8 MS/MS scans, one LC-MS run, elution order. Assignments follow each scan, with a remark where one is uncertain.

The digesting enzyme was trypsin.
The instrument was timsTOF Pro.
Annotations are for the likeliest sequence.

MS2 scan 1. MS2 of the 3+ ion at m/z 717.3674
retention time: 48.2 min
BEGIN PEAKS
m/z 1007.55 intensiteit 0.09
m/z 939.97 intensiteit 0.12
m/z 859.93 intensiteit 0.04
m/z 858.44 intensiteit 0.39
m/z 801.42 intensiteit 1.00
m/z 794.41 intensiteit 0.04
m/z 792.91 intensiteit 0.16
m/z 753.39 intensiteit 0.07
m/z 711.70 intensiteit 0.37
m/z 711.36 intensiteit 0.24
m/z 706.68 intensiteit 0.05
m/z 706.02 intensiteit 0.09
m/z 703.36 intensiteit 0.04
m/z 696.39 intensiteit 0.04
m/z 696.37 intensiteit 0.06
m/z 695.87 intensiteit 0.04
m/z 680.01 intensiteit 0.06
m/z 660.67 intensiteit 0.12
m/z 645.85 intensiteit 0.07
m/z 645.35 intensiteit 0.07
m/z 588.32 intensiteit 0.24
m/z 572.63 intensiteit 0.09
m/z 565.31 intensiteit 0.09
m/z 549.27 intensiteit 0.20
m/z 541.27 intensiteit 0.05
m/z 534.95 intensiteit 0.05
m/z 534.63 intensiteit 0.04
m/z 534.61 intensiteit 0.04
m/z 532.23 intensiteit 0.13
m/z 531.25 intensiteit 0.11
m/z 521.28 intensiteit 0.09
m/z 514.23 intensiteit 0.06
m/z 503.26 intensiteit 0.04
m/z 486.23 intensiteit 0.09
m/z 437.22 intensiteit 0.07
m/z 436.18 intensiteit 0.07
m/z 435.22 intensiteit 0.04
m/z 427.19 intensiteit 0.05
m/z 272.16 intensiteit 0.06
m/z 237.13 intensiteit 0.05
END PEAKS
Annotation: y14++ (801.42) | y15++ (858.44) | p-NH3+++ (711.70) | y10++ (588.32) | p-H2O+++ (711.36) | b5 (549.27) | y16++ (939.97) | y17+++ (660.67) | b5-H2O (531.25) | y8 (1007.55) | y11++ isotope (645.85) | y11++ (645.35) | int GTYN (436.18) | y12++ isotope (696.37) | b3 (272.16) | int NPNT (427.19) | y12++ (695.87) | b4 (435.22)
Peptide call: IGTYNPNTNPATVDLKFER (possible, 40%); alternatively none of these (possible, 60%)
Observed mass: 2149.080 Da

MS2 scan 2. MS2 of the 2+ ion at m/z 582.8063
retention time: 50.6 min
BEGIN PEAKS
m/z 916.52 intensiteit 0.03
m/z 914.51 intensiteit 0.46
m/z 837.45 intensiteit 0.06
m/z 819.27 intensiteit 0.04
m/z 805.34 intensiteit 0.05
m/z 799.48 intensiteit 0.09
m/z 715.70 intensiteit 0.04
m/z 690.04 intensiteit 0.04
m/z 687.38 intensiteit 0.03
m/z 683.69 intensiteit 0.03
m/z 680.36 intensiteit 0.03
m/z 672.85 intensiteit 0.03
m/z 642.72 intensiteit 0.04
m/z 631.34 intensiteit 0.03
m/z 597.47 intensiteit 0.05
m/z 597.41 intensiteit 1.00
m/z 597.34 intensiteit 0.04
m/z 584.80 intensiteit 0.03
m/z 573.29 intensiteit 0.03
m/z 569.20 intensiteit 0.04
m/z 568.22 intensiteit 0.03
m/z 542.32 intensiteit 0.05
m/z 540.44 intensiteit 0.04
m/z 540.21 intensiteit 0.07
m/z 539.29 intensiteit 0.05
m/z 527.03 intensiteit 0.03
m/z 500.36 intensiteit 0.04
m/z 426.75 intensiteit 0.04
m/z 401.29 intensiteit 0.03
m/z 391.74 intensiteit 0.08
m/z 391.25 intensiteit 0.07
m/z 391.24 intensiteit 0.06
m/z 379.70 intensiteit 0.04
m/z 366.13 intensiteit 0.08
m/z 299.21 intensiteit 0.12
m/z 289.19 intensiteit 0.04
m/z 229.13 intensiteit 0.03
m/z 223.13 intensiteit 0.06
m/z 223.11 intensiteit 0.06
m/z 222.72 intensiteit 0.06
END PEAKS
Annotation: y5 (597.41) | y5++ (299.21) | y8++ (539.29) | y3 (401.29)
Peptide call: SFDW(+31.99)PVIIR (probable, 85%); alternatively none of these (unlikely, 15%)
Cleavages seen: 3 of 8
Observed mass: 1163.598 Da

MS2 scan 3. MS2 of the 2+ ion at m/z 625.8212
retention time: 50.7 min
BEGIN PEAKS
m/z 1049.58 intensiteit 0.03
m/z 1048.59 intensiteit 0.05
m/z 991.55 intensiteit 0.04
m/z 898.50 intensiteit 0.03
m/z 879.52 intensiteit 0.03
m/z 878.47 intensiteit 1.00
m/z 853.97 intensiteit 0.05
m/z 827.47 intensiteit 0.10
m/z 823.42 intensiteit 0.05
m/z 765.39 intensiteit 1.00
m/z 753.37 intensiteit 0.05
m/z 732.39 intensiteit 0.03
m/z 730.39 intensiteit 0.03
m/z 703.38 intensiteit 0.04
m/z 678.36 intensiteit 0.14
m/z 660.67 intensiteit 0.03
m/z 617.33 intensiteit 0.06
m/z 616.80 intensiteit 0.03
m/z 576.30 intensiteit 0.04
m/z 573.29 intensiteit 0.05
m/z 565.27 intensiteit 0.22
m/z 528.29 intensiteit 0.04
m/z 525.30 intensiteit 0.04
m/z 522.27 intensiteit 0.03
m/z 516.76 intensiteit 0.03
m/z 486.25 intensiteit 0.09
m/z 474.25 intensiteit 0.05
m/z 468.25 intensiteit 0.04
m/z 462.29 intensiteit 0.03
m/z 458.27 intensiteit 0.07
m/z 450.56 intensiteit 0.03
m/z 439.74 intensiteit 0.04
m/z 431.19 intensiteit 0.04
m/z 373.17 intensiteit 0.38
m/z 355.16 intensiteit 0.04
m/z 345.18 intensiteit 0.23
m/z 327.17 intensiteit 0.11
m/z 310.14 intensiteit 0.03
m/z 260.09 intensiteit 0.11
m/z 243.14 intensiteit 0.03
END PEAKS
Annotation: y7 (878.47) | y6 (765.39) | b4 (373.17) | a4 (345.18) | y4 (565.27) | y5 (678.36) | b3 (260.09) | b5 (486.25) | y9 (1048.59) | b6 (573.29) | b4-H2O (355.16) | b5-H2O (468.25) | y7++ (439.74) | y8 (991.55)
Peptide call: SDGIISLNEFR (likely, 75%); alternatively none of these (unlikely, 25%)
Observed mass: 1249.628 Da

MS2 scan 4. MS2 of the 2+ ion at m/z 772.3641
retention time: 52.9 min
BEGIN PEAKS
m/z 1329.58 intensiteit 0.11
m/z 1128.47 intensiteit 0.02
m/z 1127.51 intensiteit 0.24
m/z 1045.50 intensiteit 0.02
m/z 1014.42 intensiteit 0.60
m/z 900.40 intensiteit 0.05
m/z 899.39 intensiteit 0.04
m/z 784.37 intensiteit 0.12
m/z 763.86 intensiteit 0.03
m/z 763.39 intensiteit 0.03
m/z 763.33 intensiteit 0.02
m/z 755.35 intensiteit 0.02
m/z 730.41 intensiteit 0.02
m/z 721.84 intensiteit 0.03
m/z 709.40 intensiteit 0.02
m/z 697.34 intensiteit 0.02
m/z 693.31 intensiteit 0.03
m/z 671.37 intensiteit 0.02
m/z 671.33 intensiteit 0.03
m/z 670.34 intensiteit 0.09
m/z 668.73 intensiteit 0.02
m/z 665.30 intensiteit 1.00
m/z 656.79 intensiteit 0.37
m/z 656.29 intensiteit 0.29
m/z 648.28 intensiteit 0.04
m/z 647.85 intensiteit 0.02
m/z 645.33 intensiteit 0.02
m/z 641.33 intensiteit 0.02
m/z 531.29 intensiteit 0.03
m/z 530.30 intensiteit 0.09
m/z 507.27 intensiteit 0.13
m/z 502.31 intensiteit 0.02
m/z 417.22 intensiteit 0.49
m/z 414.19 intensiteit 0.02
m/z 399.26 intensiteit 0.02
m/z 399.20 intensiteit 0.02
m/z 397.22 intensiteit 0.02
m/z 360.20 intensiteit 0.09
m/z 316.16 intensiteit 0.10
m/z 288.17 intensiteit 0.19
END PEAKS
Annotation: y10++ (665.30) | y8 (1014.42) | b3 (417.22) | y10-NH3++ (656.79) | y10-H2O++ (656.29) | y9 (1127.51) | int IW(+15.99)-CO (288.17) | y4 (507.27) | y6 (784.37) | y10 (1329.58) | int IW(+15.99) (316.16) | y5 (670.34) | b4 (530.30) | y3 (360.20) | y7 (899.39) | p-NH3++ (763.86) | y11++ (721.84) | a4 (502.31) | b5 (645.33) | b3-H2O (399.20)
Peptide call: TIW(+15.99)IDDNYFNAR (probable, 90%)
Cleavages seen: 9 of 11
Observed mass: 1542.714 Da

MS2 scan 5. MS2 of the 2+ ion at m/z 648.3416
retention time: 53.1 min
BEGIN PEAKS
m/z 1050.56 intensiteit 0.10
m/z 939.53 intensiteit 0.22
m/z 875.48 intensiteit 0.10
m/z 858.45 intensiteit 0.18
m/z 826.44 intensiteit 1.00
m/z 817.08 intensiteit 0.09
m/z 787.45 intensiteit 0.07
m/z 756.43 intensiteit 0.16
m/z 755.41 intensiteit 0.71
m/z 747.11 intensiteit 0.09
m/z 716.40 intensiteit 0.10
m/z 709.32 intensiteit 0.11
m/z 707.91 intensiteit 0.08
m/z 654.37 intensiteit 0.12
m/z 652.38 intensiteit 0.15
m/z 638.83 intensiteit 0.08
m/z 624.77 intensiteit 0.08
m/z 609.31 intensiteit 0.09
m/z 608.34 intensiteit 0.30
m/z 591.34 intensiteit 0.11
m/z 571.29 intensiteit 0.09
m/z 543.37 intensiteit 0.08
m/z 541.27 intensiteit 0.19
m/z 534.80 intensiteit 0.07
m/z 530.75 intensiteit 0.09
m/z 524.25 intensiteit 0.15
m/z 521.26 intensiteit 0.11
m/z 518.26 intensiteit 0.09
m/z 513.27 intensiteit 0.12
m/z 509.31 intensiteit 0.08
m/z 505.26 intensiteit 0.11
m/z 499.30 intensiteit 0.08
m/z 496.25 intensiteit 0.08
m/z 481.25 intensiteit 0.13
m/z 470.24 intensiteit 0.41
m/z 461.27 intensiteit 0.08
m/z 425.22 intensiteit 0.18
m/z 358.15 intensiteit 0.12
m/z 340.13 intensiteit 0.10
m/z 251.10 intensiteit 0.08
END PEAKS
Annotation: y8 (826.44) | y7 (755.41) | b4 (470.24) | y6 (608.34) | y9 (939.53) | b5 (541.27) | b5-NH3 (524.25) | b3-NH3 (340.13) | y10-NH3 (1050.56)
Peptide call: (+57.02)-GNQLAFGSFGIK (unlikely, 35%); alternatively none of these (likely, 65%)
Observed mass: 1294.669 Da

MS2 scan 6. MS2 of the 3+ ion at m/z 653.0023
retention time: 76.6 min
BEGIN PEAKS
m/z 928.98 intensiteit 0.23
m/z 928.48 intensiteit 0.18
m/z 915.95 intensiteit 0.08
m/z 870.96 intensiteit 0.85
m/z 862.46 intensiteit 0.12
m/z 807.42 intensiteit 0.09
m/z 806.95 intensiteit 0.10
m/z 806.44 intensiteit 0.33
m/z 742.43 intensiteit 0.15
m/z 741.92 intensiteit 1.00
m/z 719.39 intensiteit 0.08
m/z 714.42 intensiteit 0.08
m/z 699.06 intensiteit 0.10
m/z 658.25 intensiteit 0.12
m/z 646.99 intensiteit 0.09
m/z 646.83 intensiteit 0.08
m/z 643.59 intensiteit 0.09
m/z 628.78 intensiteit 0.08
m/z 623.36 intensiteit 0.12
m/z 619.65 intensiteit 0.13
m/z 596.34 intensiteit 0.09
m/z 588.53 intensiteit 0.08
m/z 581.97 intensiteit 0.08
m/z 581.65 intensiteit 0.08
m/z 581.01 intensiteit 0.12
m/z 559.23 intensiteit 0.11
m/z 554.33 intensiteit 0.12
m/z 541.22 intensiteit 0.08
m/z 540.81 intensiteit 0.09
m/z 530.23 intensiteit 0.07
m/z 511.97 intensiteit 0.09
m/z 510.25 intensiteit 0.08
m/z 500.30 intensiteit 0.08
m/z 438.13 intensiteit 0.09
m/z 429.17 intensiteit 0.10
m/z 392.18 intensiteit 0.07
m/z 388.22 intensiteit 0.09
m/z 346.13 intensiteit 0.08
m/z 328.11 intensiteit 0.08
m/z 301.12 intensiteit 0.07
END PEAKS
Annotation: y13++ (741.92) | y15++ (870.96) | y14++ (806.44) | y16++ isotope (928.98) | y16++ (928.48) | y11-NH3++ (623.36) | y15-NH3++ (862.46) | p-H2O+++ (646.99) | b3 (346.13) | b3-H2O (328.11)
Peptide call: TDEEGYALLKEFGLPFK (likely, 65%); alternatively none of these (unlikely, 35%)
Observed mass: 1955.985 Da

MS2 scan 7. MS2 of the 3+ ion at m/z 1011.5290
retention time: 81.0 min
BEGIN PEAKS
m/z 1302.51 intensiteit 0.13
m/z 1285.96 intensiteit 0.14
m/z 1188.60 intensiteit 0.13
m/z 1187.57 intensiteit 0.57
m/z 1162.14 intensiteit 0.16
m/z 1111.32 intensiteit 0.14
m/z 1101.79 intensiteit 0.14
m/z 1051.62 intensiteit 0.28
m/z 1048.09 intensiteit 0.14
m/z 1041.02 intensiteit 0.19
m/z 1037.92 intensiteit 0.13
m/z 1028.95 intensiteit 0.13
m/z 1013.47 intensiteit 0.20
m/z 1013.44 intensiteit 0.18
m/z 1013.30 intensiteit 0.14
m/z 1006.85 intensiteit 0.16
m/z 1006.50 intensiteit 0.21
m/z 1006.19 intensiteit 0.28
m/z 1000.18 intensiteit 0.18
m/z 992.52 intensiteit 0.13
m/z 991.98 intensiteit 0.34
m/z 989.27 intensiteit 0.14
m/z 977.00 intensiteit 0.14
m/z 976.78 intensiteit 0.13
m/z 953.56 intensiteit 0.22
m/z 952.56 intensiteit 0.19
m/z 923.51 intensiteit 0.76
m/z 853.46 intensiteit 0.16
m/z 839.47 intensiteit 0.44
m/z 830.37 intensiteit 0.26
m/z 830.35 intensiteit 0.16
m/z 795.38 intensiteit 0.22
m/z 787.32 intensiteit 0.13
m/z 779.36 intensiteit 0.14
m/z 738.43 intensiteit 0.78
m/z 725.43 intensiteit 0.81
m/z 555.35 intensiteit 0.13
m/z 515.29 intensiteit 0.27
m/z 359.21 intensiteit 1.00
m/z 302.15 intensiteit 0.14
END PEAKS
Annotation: y3 (359.21) | y7 (725.43) | y14++ (738.43) | y8 (839.47) | y10 (1051.62) | y5 (515.29) | y9 isotope (953.56) | y9 (952.56) | b19++ (1041.02) | b14++ (779.36)
Peptide call: VVRQEDM(+15.99)PFLADGT(-18.01)PVDIVLNPLGVPSR (unlikely, 10%); alternatively VVRQE(-18.01)DM(+15.99)PFLADGTPVDIVLNPLGVPSR (unlikely, 10%); alternatively VVRQED(-18.01)M(+15.99)PFLADGTPVDIVLNPLGVPSR (unlikely, 10%); alternatively VVRQEDM(+15.99)PFLAD(-18.01)GTPVDIVLNPLGVPSR (unlikely, 10%); alternatively none of these (possible, 60%)
Observed mass: 3031.565 Da

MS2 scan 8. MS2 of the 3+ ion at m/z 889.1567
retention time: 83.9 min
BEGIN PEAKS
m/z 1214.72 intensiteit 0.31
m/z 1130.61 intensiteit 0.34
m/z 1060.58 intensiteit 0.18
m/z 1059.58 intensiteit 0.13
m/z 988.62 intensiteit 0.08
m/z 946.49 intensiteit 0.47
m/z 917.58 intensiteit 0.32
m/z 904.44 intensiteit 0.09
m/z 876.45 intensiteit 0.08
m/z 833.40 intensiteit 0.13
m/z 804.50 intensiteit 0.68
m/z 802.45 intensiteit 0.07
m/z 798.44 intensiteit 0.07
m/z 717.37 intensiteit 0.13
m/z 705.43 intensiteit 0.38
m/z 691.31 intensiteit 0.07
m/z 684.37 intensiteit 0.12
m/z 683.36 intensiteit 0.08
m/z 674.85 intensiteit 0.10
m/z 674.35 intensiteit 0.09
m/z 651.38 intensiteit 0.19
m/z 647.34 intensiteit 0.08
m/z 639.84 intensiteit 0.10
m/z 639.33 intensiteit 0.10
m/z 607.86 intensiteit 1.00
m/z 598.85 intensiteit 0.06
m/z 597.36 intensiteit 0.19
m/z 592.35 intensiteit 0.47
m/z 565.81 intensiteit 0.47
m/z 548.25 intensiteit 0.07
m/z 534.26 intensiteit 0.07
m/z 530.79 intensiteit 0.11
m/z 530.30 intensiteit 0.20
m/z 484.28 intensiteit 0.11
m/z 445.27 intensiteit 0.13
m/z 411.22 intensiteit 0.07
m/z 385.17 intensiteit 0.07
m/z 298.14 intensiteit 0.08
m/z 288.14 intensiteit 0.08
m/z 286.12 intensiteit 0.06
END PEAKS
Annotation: y6 (592.35) | y7 (705.43) | b6 (597.36) | y5 (445.27) | b5 (484.28) | y16-NH3++ (802.45)
Peptide call: ILGEALADFIAFSSPEAIILFGGLAK picked at isotope +2 (possible, 60%); alternatively none of these (possible, 40%)
Observed mass: 2664.448 Da (M+2 peak)